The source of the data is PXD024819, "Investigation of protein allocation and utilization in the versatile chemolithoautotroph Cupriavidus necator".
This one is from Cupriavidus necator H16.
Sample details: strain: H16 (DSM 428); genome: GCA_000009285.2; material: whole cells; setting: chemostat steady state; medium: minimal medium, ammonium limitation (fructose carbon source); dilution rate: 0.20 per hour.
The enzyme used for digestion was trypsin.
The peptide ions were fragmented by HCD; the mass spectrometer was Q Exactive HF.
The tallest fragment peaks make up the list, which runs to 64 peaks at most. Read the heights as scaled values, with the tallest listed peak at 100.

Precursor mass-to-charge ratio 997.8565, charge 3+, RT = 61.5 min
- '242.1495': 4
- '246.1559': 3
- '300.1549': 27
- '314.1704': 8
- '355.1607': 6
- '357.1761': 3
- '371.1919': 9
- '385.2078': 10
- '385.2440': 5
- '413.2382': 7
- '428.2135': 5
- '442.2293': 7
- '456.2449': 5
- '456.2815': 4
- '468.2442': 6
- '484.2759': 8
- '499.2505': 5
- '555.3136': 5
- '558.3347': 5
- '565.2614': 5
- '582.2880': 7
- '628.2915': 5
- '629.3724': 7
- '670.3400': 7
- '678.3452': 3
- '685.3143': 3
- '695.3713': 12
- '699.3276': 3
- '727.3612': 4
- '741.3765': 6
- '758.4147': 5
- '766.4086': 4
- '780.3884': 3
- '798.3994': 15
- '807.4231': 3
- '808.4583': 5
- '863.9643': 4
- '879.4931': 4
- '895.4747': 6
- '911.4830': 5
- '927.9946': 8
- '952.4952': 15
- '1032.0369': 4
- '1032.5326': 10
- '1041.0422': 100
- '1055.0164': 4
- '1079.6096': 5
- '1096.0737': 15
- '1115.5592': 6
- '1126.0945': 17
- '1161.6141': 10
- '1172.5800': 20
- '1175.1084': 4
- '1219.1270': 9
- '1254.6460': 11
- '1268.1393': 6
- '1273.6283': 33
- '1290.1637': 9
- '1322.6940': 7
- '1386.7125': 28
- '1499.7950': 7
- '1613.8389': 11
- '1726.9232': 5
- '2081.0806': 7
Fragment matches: 246.16 -> y2, 558.33 -> y6, 629.37 -> y7, 758.41 -> y8, 895.47 -> y9, 952.50 -> y10, 1115.56 -> y11, 1172.58 -> y12, 1273.63 -> y13, 1386.71 -> y14, 1499.80 -> y15, 1613.84 -> y16, 807.42 -> y16 2+, 1726.92 -> y17, 863.96 -> y17 2+, 927.99 -> y19 2+, 2081.08 -> y21, 1041.04 -> y21 2+, 1126.09 -> y23 2+, 1161.61 -> y24 2+, 1219.13 -> y25 2+, 1254.65 -> y26 2+, 1290.16 -> y27 2+, 300.15 -> b3, 413.24 -> b4, 484.28 -> b5, 555.31 -> b6, 670.34 -> b7, 741.38 -> b8, 798.40 -> b9, 911.48 -> b10, 1032.04 -> y21-H2O 2+, 1032.53 -> y21-NH3 2+, 780.39 -> b9-H2O, 385.24 -> a4, 456.28 -> a5, 242.15 -> int. AGL, 314.17 -> int. AEI, 355.16 -> int. PEGA, 357.18 -> int. DAGL, 371.19 -> int. IAAD, 385.21 -> int. AEIA, 468.24 -> int. PEGAL, 582.29 -> int. PEGALN
Putative peptide: VAEIAADAGLPEGALNIITGYGHEAGAALAR
Confidence: firm, 99%
Other candidates: none found
Calculated monoisotopic mass: 2990.5461 Da
Precursor error: +0.5 ppm
Share of listed intensity explained: 81%
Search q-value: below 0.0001
Protein: Aldehyde dehydrogenase family protein (H16_A0745, Q0KDM8)
Organism: Cupriavidus necator
Residues the ladder does not order: V1-E3, P11-E12, G13-A14, G26-L29, A30-R31